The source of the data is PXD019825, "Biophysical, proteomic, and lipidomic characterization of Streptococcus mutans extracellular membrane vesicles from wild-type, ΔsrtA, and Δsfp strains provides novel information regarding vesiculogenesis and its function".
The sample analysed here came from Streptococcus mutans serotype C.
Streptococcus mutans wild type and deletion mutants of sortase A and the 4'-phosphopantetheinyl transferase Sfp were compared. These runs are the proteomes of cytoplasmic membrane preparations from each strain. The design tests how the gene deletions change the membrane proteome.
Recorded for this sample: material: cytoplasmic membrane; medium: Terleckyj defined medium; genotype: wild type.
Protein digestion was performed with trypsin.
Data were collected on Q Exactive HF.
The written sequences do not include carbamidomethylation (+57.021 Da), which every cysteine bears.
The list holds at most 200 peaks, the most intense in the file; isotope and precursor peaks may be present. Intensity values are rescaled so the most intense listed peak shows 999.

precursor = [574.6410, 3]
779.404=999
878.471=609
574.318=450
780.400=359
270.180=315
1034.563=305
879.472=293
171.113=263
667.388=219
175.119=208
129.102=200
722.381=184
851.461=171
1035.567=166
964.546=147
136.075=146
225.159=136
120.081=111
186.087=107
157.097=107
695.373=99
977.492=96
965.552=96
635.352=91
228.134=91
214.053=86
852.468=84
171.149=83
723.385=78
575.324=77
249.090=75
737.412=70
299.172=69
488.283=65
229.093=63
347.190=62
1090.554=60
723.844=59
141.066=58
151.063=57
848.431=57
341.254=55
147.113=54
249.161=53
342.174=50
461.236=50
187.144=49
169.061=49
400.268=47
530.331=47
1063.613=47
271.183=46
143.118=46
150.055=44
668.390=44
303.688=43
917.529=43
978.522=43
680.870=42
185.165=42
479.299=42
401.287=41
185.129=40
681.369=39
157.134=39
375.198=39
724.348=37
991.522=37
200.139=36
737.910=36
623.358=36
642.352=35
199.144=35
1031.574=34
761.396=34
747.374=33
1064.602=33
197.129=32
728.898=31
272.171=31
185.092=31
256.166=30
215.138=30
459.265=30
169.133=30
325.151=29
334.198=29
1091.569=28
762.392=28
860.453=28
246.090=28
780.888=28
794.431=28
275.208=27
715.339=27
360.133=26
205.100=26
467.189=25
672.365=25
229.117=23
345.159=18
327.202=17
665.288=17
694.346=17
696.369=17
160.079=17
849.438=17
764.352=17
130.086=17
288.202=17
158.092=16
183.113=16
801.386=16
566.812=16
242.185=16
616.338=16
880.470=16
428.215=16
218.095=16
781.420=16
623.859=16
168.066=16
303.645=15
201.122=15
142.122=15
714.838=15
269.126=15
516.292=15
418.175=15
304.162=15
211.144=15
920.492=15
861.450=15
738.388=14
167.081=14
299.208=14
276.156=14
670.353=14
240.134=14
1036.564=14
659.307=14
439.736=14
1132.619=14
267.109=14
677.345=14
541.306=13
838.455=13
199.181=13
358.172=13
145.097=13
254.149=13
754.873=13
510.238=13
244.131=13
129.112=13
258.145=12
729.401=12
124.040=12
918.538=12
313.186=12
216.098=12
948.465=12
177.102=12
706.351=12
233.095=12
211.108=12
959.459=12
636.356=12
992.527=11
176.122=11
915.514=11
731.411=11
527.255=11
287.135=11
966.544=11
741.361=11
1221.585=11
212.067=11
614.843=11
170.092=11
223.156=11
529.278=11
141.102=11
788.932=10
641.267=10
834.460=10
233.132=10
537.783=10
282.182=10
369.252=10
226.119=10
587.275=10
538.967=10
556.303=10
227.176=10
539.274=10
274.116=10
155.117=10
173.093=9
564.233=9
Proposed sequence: TM[Oxidation]LDLTNHIHELLR [90%]
Modified residues: oxidation on M2 | Precursor mass error: +4.7 ppm | Bond coverage: 11 of 13 | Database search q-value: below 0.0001 | Protein's organism: Streptococcus mutans | Neutral mass: 1720.901 Da | Order not shown by the fragments: T1-M2, H8-I9
Peak labels: 129.11: imm(R) | 158.09: y1-NH3 | 175.12: y1 | 176.12: y1 isotope | 185.09: b2-CH4SO | 249.09: b2 | 288.20: y2 | 334.20: y5++ | 401.29: y3 | 459.27: y7++ | 516.29: y8++ | 530.33: y4 | 566.81: y9++ | 614.84: y10-NH3++ | 623.36: y10++ | 623.86: y10++ isotope | 667.39: y5 | 668.39: y5 isotope | 680.87: y11++ | 681.37: y11++ isotope | 728.90: y12-NH3++ | 729.40: y12-NH3++ isotope | 737.41: y12++ | 737.91: y12++ isotope | 861.45: precursor++ | 917.53: y7 | 918.54: y7 isotope | 991.52: b9-CH4SO | 992.53: b9-CH4SO isotope | 1031.57: y8 | 1132.62: y9
Likely interfering peptide: ANLNNMVIGVSEGFKK/3 at m/z 574.31, with 147.11: y1 | 186.09: b2 | 275.21: y2 | 299.17: b3 | 479.30: y4 | 527.26: b5 | 695.37: y6 | 851.46: y8 | 964.55: y9 | 1063.61: y10